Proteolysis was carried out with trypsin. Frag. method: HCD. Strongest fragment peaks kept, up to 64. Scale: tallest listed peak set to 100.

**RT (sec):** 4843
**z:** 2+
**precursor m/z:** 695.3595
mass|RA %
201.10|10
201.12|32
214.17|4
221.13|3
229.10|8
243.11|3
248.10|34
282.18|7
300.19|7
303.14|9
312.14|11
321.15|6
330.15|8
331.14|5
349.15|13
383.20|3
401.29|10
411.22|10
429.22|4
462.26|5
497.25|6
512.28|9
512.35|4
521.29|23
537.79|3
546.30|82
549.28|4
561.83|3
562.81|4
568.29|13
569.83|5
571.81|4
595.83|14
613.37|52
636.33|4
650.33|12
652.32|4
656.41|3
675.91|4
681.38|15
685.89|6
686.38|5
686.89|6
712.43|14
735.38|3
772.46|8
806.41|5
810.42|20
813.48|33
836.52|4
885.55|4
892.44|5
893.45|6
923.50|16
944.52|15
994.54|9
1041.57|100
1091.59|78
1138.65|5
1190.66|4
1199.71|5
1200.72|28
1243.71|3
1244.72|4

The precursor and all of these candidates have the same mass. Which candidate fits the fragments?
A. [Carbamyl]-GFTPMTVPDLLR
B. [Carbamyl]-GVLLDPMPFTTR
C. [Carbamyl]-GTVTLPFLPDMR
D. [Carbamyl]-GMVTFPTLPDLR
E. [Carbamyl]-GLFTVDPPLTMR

Answer: A, [Carbamyl]-GFTPMTVPDLLR. How many b and y ions does each candidate match? 10 for A, 0 for B, 0 for C, 2 for D and 0 for E.

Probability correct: 99%
Identified fragments:
248.10  b2
312.14  internal-TPM-H2O
321.15  a3
330.15  internal-TPM
331.14  b3-H2O
349.15  b3
401.29  y3
429.22  internal-PMTV
512.28  y9-H2O++
521.29  y9++
562.81  y10-H2O++
571.81  y10++
613.37  y5
712.43  y6
813.48  y7
944.52  y8
1041.57  y9